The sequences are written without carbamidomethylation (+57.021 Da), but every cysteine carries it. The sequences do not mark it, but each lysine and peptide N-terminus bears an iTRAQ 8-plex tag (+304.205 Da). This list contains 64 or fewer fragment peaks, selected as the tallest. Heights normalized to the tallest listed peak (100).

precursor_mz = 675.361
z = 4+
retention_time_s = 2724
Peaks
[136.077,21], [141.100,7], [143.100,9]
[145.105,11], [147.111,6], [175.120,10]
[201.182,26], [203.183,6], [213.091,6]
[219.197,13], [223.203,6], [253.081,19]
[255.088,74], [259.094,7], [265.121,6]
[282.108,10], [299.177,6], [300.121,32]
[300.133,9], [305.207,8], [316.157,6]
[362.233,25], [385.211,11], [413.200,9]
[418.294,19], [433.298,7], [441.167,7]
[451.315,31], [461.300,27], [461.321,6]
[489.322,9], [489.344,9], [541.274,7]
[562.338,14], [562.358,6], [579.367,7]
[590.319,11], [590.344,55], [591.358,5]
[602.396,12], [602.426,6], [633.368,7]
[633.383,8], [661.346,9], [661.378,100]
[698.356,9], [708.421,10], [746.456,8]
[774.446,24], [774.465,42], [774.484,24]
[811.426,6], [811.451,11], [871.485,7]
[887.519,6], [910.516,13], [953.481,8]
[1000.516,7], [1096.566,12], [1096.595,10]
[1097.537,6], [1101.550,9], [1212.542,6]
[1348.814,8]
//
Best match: GVEALIPSDLQGLTEYEQK
Conf.: 99%
Modified residues: only the fixed ones | Chemical formula: C106[13C]14H196N28[15N]2O39 | Share of listed intensity explained: 38% | Bonds covered: 10 of 18 | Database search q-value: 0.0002 | From protein: malate dehydrogenase (Ahy_B01g056877, A0A445AZS1) | Taxon: Arachis hypogaea
Assigned peaks: 136.077 imm Y, 362.233 b1, 413.200 internal IPSD, 451.315 y1, 461.300 b2, 562.358 a3, 579.367 y2, 590.344 b3, 633.383 a4, 661.378 b4, 708.421 y3, 774.465 b5, 871.485 y4, 1000.516 y5

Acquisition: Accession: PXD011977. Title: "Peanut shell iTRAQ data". The sample originates from Arachis hypogaea. Sample conditions: run type: fraction series; material: shell; extract: high-pH reversed-phase peptide fraction; itraq channels: mixed treatment conditions. Digestion was done with trypsin. Measurements were performed with TripleTOF 5600 as the instrument.